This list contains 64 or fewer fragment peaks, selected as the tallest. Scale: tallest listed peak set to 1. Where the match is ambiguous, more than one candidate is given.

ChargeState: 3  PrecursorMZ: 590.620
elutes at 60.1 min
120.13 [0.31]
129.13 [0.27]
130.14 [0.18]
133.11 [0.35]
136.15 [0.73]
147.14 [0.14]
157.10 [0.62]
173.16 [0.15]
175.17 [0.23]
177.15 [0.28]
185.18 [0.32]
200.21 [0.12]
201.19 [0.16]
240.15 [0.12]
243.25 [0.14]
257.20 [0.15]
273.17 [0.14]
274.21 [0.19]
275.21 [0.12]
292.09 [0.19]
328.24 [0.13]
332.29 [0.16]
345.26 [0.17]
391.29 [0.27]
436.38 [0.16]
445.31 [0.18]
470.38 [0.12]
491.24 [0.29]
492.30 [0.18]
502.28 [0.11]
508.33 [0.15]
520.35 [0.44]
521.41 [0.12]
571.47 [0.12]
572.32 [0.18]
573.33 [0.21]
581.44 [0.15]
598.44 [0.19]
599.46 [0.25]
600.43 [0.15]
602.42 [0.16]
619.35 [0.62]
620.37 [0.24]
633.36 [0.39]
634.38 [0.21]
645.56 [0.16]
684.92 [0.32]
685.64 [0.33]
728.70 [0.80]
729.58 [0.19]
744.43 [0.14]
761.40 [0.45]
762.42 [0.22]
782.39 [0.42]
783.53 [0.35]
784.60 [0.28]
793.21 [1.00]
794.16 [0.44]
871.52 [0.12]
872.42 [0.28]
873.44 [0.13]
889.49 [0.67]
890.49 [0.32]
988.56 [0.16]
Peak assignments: 136.15 = immonium Y | 889.49 = y7 | 157.10 = y1-H2O | 619.35 = b5 | 761.40 = y6 | 520.35 = y4 | 782.39 = b6 | 633.36 = y5 | 890.49 = y7 M+1 | 120.13 = immonium F | 491.24 = b4 | 872.42 = y7-NH3 | 177.15 = a1 | 391.29 = y3 | 620.37 = b5 M+1 | 175.17 = y1 | 762.42 = y6 M+1 | 634.38 = y5 M+1 | 274.21 = b2-H2O | 292.09 = b2 | 445.31 = y7++ | 345.26 = b3-H2O | 436.38 = y7-H2O++ | 988.56 = y8 | 744.43 = y6-NH3 | 873.44 = y7-NH3 M+1 | 871.52 = y7-H2O | 521.41 = y4 M+1 | 502.28 = y4-H2O
Candidate peptides:
- (cam)-FSAQQYVQQLESER	0.80

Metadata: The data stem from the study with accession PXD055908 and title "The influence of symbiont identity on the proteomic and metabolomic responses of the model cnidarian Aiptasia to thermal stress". Sample from Exaiptasia diaphana. Conditions of this sample: material: host tissue fraction (symbionts removed). Proteolysis was carried out with trypsin. The measurements used Orbitrap Fusion Lumos as the mass spectrometer and HCD for fragmentation. Low-resolution MS/MS; allow 0.5 m/z on fragment masses.